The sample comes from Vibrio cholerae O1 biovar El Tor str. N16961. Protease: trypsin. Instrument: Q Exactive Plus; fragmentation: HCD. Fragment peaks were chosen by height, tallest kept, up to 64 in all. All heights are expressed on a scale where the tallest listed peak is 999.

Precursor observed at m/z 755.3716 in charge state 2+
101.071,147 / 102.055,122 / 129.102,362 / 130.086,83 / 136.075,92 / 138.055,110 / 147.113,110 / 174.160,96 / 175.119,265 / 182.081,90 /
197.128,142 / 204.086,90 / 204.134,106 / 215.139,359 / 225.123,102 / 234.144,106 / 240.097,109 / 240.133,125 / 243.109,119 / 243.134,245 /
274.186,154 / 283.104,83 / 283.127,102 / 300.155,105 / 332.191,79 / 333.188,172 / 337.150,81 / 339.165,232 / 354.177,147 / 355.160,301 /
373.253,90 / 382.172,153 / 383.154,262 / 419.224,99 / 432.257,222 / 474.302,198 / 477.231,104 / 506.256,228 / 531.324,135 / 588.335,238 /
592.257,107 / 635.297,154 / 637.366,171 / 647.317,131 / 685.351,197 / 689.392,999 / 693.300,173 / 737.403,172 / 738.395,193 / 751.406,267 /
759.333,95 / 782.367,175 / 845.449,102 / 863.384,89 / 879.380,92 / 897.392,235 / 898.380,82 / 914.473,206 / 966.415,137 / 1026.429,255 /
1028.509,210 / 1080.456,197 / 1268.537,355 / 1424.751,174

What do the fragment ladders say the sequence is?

The precursor's neutral mass is 1508.729 Da, given m/z 755.3716 and charge 2+.

y fragments, read from the C-terminus, starting with one water and one proton (19.018):
y1 175.119: +156.101 = R
y2 274.186: +99.067 = V
y3 373.253: +99.067 = V
y4 474.302: +101.049 = T
y5 637.366: +163.064 = Y
y6 751.406: +114.040 = N
y7 914.473: +163.067 = Y
y8 1028.509: +114.036 = N
Interval from the last y ion to the full peptide (MH+): 481.23 = residues not identified by this step

Reading from the N-terminal end, the b series starts at a proton (1.007):
b? 225.123: +224.116 = residues not identified by this step
b? 759.333: +534.210 = residues not identified by this step

The complement of y 1028.509 lies 257.11 from b 225.123: a gap (could be A + W, or E + Q, in either order)

The steps fix [224.116 Da][257.11 Da]NYNYTVVR, where a mass stands for residues that they leave open.

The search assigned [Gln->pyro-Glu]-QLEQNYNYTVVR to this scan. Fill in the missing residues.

224.116 = [Gln->pyro-Glu]-QL (calculated 224.116)
257.11 = EQ (calculated 257.101)
Peptide mass: 1508.726 Da (calculated).

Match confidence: 99%
Ions assigned: immonium Q 101.071, immonium E 102.055, immonium Y 136.075, y(1)+ 175.119, a(2)+ 197.128, b(2)+ 225.123, y(2)+ 274.186, y(3)+ 373.253, y(4)+ 474.302, y(5)+ 637.366, y(6)+ 751.406, b(6)+ 759.333, y(7)+ 914.473, y(8)+ 1028.509